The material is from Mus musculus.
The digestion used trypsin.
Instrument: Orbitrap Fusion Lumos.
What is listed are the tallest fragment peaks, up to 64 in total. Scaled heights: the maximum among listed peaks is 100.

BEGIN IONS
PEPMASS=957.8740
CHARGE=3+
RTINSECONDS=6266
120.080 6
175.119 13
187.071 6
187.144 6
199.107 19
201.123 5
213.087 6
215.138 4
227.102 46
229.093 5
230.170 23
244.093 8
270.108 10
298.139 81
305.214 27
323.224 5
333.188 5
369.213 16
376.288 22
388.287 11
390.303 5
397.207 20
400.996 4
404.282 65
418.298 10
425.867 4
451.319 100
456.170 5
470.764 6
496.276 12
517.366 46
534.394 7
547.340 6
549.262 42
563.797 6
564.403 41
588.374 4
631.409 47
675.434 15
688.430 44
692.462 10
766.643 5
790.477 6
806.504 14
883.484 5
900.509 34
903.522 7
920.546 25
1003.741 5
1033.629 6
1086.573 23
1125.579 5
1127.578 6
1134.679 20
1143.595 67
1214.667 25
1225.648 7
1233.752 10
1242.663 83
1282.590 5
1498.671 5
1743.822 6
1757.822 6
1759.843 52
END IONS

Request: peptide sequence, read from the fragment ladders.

The precursor's neutral mass is 2870.600 Da, given m/z 957.8740 and charge 3+.

The y series goes from the C-terminus, and its starting value is water plus a proton (19.018):
y1 451.319: +432.301 = K(+304.21)
y2 564.403: +113.084 = L/I
y3 692.462: +128.059 = Q
y4 806.504: +114.042 = N
y5 920.546: +114.042 = N
y6 1033.629: +113.083 = L/I
y7 1134.679: +101.050 = T
y8 1233.752: +99.073 = V
Intact peptide (MH+) less the final y ion: 1637.86 = unidentified residues

Reading from the N-terminal end, the b series starts at a proton (1.007):
b1 404.282: +403.275 = V with the terminal +304.21
b2 517.366: +113.084 = L/I
b3 631.409: +114.043 = N
b4 688.430: +57.021 = G
b6 900.509: +212.079 = a gap that fits D + P (order open)
b? 1086.573: +186.064 = a gap that fits W, or A + D, or E + G (order open)
b? 1143.595: +57.022 = G
b? 1242.663: +99.068 = V

Joining the ladders at b 1242.663 and y 1233.752: 396.20 = unidentified residues

Combined: [TMTpro]-VLNG<212.079><186.064>GV<396.20>VTLNNQLK[TMTpro]. These steps give only the mass of each gap. Leu and Ile weigh the same, so both are written L.

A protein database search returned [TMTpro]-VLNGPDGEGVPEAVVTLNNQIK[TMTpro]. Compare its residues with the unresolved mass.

212.079 = PD (calculated 212.080)
186.064 = GE (calculated 186.064)
396.20 = PEAV (calculated 396.201)
The peptide's calculated mass is 2870.600 Da.

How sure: near certain
Assigned peaks: 187.071 (internal GE); 187.144 (internal TL-CO); 199.107 (internal PE-CO); 201.123 (internal VT); 213.087 (internal PD); 215.138 (internal TL); 227.102 (internal PE); 229.093 (internal NN); 244.093 (internal GEG); 270.108 (internal GPD); 298.139 (internal PEA); 305.214 (whole tag); 376.288 (a1); 397.207 (internal VPEA); 404.282 (b1); 451.319 (y1); 456.170 (internal PDGEG); 496.276 (internal PEAVV); 517.366 (b2); 564.403 (y2); 631.409 (b3); 675.434 (y3-NH3); 688.430 (b4); 692.462 (y3); 806.504 (y4); 883.484 (b6-NH3); 900.509 (b6); 903.522 (y5-NH3); 920.546 (y5); 1033.629 (y6); 1086.573 (b8); 1125.579 (b9-H2O); 1134.679 (y7); 1143.595 (b9); 1214.667 (a10); 1225.648 (b10-NH3); 1233.752 (y8); 1242.663 (b10)